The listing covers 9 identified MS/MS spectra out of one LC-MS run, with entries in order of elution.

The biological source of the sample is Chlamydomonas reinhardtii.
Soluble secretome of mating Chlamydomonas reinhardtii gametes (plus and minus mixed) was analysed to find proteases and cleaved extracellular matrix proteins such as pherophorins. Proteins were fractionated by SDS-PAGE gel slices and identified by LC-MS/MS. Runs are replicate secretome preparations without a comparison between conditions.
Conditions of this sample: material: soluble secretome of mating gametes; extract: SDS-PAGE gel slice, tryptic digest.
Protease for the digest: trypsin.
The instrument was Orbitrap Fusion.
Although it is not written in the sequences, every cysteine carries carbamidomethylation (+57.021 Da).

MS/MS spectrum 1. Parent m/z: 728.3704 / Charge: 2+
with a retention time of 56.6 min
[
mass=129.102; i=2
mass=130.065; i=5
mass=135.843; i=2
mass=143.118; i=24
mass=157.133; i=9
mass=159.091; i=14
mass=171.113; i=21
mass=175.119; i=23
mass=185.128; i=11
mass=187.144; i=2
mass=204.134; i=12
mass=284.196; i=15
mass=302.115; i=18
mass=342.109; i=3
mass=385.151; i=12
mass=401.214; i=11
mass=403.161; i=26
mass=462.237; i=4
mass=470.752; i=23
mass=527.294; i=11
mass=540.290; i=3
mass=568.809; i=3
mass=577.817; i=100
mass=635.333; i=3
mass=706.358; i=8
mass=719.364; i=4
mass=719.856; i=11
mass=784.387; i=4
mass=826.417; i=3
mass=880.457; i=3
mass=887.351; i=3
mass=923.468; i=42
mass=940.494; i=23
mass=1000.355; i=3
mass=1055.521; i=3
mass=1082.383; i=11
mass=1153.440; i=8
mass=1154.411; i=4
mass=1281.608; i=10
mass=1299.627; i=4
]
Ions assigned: y10^2 = 577.82, y8-NH3 = 923.47, b3 = 403.16, y8 = 940.49, y1 = 175.12, y8^2 = 470.75, b2 = 302.12, imm. W = 159.09, b3-H2O = 385.15, y3 = 401.21, y9^2 = 527.29, precursor-NH3^2 = 719.86, b11 = 1281.61, y8-NH3^2 = 462.24, precursor-H2O^2 = 719.36, y7-NH3 = 826.42, y4-NH3 = 540.29, y10-H2O^2 = 568.81, b9 = 1055.52, y11^2 = 635.33
Peptide matches:
1. WDTLPSAQRPER: almost certain, 99%
Modifications: none; Error: -0.3 ppm; Matched intensity: 69%; Source protein: 3-isopropylmalate dehydrogenase (CHLRE_07g325400v5, A8I7N8); Position in protein: 119-130

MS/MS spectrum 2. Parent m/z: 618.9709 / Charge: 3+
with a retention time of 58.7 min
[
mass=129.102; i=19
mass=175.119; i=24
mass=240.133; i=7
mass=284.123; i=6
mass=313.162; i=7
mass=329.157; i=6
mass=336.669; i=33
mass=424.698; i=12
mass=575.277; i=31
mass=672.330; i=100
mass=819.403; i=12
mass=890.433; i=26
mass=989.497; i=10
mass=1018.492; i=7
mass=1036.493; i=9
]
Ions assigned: y6 = 672.33, y6^2 = 336.67, y5 = 575.28, y8 = 890.43, y1 = 175.12, y7 = 819.40, b8-H2O^2 = 424.70, y9 = 989.50, b10-H2O = 1018.49, b2-H2O = 240.13, PGE internal = 284.12
Peptide matches:
1. EKAEAHEAVAFPGEVDR: highly likely, 90%
Modifications: none; Error: +0.0 ppm; Matched intensity: 87%; Source protein: glucose-6-phosphate 1-epimerase (CHLRE_07g347100v5, A8ITZ0); Position in protein: 173-189

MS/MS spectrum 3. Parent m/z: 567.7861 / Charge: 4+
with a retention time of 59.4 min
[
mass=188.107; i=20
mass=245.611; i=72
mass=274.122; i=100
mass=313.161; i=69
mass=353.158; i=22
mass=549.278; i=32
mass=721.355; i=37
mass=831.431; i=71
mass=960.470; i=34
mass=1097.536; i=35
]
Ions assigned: b6^2 = 274.12, b5^2 = 245.61, y8 = 831.43, y10 = 1097.54, y9 = 960.47, y10^2 = 549.28, b4 = 353.16
Peptide matches:
1. HGTGHGVGAALNVHEGPQSISSR: highly likely, 90%
Modifications: none; Error: -0.1 ppm; Matched intensity: 74%; Source protein: Uncharacterized protein (CHLRE_09g408851v5, A0A2K3DFG8); Position in protein: 304-326

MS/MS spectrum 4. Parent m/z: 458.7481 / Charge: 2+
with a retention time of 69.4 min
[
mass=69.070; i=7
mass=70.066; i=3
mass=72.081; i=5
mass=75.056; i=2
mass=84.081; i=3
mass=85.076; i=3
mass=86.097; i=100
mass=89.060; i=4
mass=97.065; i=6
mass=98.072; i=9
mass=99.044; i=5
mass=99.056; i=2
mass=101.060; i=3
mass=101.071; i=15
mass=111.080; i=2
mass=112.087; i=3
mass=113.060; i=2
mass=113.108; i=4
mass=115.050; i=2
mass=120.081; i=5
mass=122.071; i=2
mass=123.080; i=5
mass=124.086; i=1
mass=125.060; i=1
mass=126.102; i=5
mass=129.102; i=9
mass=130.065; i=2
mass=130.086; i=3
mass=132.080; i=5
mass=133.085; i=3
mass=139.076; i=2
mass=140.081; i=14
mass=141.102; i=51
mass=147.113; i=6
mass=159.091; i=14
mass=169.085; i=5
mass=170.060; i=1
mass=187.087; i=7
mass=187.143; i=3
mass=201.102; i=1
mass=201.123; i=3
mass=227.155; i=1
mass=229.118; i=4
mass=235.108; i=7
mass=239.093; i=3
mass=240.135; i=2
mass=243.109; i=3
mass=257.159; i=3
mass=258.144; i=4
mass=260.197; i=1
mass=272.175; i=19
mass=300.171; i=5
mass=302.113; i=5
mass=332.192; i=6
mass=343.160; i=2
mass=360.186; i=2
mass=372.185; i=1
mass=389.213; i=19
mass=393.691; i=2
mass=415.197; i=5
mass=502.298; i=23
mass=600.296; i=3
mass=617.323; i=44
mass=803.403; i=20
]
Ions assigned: imm. L/I = 86.10, y6 = 617.32, y5 = 502.30, y7 = 803.40, y4 = 389.21, a2 = 272.18, imm. Q = 101.07, imm. W = 159.09, y1-H2O = 129.10, y3 = 332.19, y1 = 147.11, b2 = 300.17, b3 = 415.20, WD internal = 302.11, DI internal = 229.12, y2-NH3 = 258.14, y6-NH3 = 600.30, imm. K-NH3 = 84.08, DI-CO internal = 201.12, GGQ internal = 243.11, y1-NH3 = 130.09, y2-H2O = 257.16, GG internal = 115.05, DIGG internal = 343.16, y7-NH3^2 = 393.69, y4-NH3 = 372.19
Peptide matches:
1. IWDIGGQK: almost certain, 99%
Modifications: none; Error: +0.3 ppm; Matched intensity: 63%

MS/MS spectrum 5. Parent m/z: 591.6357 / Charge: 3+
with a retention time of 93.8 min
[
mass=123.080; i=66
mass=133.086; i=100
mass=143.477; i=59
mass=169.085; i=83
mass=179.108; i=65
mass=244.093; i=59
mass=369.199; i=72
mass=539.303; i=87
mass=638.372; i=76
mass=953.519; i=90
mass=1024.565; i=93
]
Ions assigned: y10 = 1024.57, y9 = 953.52, y5 = 539.30, y6 = 638.37, y3 = 369.20, b2 = 244.09
Peptide matches:
1. ENVSATFASEVVAVGHR: highly likely, 90%
Modifications: none; Error: -0.0 ppm; Matched intensity: 56%; Source protein: Probable acetate kinase (CHLRE_17g709850v5, A0A2K3CPG8); Position in protein: 84-100

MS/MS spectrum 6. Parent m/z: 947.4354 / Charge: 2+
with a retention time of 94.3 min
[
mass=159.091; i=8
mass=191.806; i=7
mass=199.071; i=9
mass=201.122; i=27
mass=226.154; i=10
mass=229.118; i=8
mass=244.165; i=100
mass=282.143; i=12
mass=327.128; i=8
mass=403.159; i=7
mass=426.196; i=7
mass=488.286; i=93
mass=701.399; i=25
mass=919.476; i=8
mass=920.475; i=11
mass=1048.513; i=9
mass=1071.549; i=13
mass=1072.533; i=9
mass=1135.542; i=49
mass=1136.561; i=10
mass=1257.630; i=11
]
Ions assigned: y2 = 244.17, y4 = 488.29, y11 = 1135.54, a2 = 201.12, y7 = 701.40, y11-CH4SO = 1071.55, b3-H2O = 282.14, y12-CH4SO = 1257.63, y2-H2O = 226.15, y10 = 1048.51, b2 = 229.12, y9 = 919.48, imm. W = 159.09, b5-H2O = 426.20, SEW internal = 403.16
Peptide matches:
1. EVAGSEWSEAM(+15.99)GGVPFPK: highly likely, 90%
Modifications: oxidation on M11; Error: -2.8 ppm; Matched intensity: 88%; Source protein: SnoaL-like domain-containing protein (CHLRE_09g399250v5, A0A2K3DCX7); Position in protein: 190-207

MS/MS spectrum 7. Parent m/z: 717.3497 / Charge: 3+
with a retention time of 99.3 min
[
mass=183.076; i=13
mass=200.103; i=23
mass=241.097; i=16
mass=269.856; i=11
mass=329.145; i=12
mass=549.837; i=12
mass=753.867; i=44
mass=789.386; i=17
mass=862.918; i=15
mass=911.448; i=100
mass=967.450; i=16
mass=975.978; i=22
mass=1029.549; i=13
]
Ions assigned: y17^2 = 911.45, y14^2 = 753.87, b2 = 200.10, y15^2 = 789.39, y18-NH3^2 = 967.45, y16^2 = 862.92, y10 = 1029.55, b2-NH3 = 183.08, b3 = 329.15
Peptide matches:
1. AQEPFASQFDAVAAAEEGRR: highly likely, 90%
Modifications: none; Error: +3.9 ppm; Matched intensity: 81%; Source protein: AB hydrolase-1 domain-containing protein (CHLRE_03g193700v5, A0A2K3DYK2); Position in protein: 362-381

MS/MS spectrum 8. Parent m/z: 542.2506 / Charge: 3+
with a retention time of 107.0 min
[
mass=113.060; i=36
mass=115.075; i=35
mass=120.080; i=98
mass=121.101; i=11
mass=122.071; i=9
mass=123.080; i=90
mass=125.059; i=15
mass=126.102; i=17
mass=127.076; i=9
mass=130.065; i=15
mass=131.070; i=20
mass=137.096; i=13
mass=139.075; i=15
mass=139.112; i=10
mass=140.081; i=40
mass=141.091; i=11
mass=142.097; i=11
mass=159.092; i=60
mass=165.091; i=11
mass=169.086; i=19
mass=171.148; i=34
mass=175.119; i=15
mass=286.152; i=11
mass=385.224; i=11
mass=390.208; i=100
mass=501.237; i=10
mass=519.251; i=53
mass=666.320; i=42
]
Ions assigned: y3 = 390.21, imm. F = 120.08, imm. W = 159.09, y4 = 519.25, y5 = 666.32, a2 = 171.15, y1 = 175.12, y2-NH3 = 286.15, b3 = 385.22, y4-H2O = 501.24
Peptide matches:
1. VVWWTDGDFESQR: highly likely, 90%
Modifications: none; Error: -1.1 ppm; Matched intensity: 53%; Source protein: Uncharacterized protein (CHLRE_03g204500v5, A0A2K3DZ68); Position in protein: 659-671

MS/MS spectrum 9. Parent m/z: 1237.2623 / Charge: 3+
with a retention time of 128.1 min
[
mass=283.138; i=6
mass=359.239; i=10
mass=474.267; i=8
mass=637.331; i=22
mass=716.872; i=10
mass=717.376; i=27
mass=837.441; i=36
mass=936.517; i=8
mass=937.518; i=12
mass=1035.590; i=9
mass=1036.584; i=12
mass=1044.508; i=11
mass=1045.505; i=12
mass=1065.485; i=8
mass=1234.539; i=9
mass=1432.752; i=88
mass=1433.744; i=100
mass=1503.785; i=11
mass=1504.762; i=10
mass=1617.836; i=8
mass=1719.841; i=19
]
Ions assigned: y13 iso1 = 1433.74, y13 = 1432.75, y7 = 837.44, y5 = 637.33, b11 iso1 = 1045.51, y14 = 1503.79, b11 = 1044.51, y13^2 = 716.87, y3 = 359.24, y9 = 1035.59, y15 = 1617.84, y4 = 474.27, y8 = 936.52, NAP internal = 283.14
Peptide matches:
1. ALGGEGELM(+15.99)AVGENM(+15.99)SGTALATNAPGQDVVSLYDLAR: highly likely, 90%
Modifications: oxidation on M9 and oxidation on M15; Error: +1.1 ppm; Matched intensity: 78%; Source protein: Guanine nucleotide-binding protein subunit beta-like protein (CHLRE_12g495650v5, A0A2K3D224); Position in protein: 460-496